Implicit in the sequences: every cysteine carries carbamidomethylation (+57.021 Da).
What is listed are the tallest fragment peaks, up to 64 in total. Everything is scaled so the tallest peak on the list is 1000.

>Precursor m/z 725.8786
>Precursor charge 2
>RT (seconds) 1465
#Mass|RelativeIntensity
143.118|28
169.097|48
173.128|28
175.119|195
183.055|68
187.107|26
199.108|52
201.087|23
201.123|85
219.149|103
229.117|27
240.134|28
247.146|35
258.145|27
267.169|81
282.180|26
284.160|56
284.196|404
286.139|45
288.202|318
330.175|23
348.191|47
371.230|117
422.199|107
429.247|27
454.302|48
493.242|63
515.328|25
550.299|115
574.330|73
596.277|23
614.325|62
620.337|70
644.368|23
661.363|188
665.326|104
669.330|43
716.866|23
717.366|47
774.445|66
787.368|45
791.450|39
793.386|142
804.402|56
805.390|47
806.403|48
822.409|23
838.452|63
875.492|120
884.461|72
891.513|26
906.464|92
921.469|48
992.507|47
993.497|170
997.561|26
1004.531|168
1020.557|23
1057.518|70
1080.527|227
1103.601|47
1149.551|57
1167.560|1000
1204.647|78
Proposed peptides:
1. (+42.01)-LKSSSLQDFDIR (75%)
2. LK(+42.01)SSSLQDFDIR (25%)
These differ only in where the modification sits.
Taxon: Homo sapiens
Fragment annotation (first sequence):
173.128: int(SL-CO)
175.119: y(1)
201.123: int(SL)
229.117: int(DI)
267.169: b(2)-NH3
284.196: b(2)
288.202: y(2)
371.230: b(3)
550.299: y(4)
665.326: y(5)
716.866: prec-H2O++
717.366: prec-NH3++
793.386: y(6)
906.464: y(7)
993.497: y(8)
1080.527: y(9)
1149.551: y(10)-H2O
1167.560: y(10)

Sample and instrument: Taxonomy: Homo sapiens. A COFRADIC protocol is applied to enrich ubiquitinated peptides from a native human Jurkat cell lysate and map endogenous ubiquitination sites without tagged ubiquitin or remnant antibodies. A single lysate was processed and its COFRADIC fractions were analysed separately by LC-MS/MS. For these spectra the fragmentation method was HCD.